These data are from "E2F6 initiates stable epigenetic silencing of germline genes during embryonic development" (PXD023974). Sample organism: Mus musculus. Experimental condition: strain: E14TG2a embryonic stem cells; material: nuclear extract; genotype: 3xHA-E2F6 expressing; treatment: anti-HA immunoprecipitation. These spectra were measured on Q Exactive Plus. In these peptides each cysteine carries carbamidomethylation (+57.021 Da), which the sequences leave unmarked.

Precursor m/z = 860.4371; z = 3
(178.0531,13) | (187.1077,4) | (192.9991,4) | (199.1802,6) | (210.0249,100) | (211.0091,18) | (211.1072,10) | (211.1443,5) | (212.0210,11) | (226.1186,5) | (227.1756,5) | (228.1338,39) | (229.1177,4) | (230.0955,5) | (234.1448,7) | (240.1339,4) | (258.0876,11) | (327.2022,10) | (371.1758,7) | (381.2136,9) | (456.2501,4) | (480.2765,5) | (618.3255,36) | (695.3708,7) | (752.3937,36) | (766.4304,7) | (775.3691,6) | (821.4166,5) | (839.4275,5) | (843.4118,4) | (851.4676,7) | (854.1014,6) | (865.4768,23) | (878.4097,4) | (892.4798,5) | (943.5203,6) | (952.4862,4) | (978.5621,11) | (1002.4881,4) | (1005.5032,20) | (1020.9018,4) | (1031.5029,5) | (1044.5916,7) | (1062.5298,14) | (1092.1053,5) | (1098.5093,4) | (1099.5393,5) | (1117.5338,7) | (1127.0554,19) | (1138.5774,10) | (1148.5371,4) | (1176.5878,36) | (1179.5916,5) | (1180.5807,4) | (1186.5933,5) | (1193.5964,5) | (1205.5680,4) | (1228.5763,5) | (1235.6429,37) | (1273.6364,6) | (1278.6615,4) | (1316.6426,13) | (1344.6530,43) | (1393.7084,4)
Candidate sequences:
- VQVENPERFSSAPCLLGSQVFSK, probability 0.99
Modifications: only the fixed ones | Elemental formula: C113H179N31O36S | Calculated mass: 2578.2850 Da | Error: +1.7 ppm | Intensity explained: 61% | Backbone bonds with an ion: 16 of 22 | Protein: E3 ubiquitin-protein ligase TRIM35 (Trim35, Q8C006) | Observed mass: 2578.289 Da
Peak labels: {"234.14": "y2", "381.21": "y3", "480.28": "y4", "695.37": "y6", "752.39": "y7", "865.48": "y8", "978.56": "y9", "1138.58": "y10", "1235.64": "y11", "618.33": "y11(2+)", "1393.71": "y13", "1005.50": "y18(2+)", "1062.53": "y19(2+)", "1127.06": "y20(2+)", "1176.59": "y21(2+)", "228.13": "b2", "327.20": "b3", "456.25": "b4", "952.49": "b8", "1099.54": "b9", "1186.59": "b10", "1344.65": "b12", "211.11": "b2-17", "1316.64": "a12", "199.18": "int(LL-28)", "227.18": "int(LL)", "229.12": "int(VE)", "230.10": "int(PC-28)", "258.09": "int(PC)", "371.18": "int(PCL)"}